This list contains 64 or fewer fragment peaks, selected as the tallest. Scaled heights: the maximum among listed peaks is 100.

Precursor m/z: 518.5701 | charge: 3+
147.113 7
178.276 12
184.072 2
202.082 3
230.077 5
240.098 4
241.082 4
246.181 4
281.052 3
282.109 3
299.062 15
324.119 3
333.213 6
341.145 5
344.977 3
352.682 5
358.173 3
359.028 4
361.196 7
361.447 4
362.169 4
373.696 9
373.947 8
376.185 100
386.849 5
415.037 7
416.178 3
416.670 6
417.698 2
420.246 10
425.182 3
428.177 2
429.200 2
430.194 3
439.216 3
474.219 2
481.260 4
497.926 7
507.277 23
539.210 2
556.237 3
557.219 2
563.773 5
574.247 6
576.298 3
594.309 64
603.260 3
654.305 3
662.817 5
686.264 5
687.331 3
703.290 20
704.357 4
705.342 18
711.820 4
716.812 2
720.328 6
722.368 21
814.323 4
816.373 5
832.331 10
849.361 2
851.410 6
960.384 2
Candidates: {"NDKSEEEQSSSSVK": 0.99}
Modified residues: none
Elemental formula: C60H100N18O30
Calculated monoisotopic mass: 1552.6853 Da
Backbone bonds with an ion: 12 of 13
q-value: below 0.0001
Source protein: Heterogeneous nuclear ribonucleoproteins C1/C2 (HNRNPC, P07910)
Position in protein: 230-243
Species: Homo sapiens
Measured neutral mass: 1552.688 Da
Order not shown by the fragments: S4-E5
Fragment matches:
147.113 7 y1
178.276 12 unknown
184.072 2 unknown
202.082 3 a2
230.077 5 b2
240.098 4 unknown
241.082 4 unknown
246.181 4 y2
281.052 3 unknown
282.109 3 unknown
299.062 15 unknown
324.119 3 unknown
333.213 6 y3
341.145 5 b3-NH3
344.977 3 unknown
352.682 5 y7-H2O^2
358.173 3 b3
359.028 4 unknown
361.196 7 unknown
361.447 4 unknown
362.169 4 unknown
373.696 9 unknown
373.947 8 unknown
376.185 100 unknown
386.849 5 unknown
415.037 7 unknown
416.178 3 unknown
416.670 6 b7^2
417.698 2 y8-NH3^2
420.246 10 y4
425.182 3 unknown
428.177 2 b4-NH3
429.200 2 unknown
430.194 3 unknown
439.216 3 unknown
474.219 2 internal KSEE
481.260 4 unknown
497.926 7 unknown
507.277 23 y5
539.210 2 unknown
556.237 3 b5-H2O
557.219 2 b5-NH3
563.773 5 unknown
574.247 6 b5
576.298 3 y6-H2O
594.309 64 y6
603.260 3 unknown
654.305 3 y12-NH3^2
662.817 5 y12^2
686.264 5 b6-NH3
687.331 3 unknown
703.290 20 b6
704.357 4 y7-H2O
705.342 18 y7-NH3
711.820 4 y13-NH3^2
716.812 2 unknown
720.328 6 y13^2
722.368 21 y7
814.323 4 b7-H2O
816.373 5 unknown
832.331 10 b7
849.361 2 unknown
851.410 6 y8
960.384 2 b8

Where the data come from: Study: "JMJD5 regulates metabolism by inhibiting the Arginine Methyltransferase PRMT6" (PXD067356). Species in the dataset: Homo sapiens and Mus musculus. Recorded for this sample: genotype: JMJD5 wild type. Peptides were generated by digestion with trypsin. MS/MS on Orbitrap Fusion Lumos, fragmentation by HCD.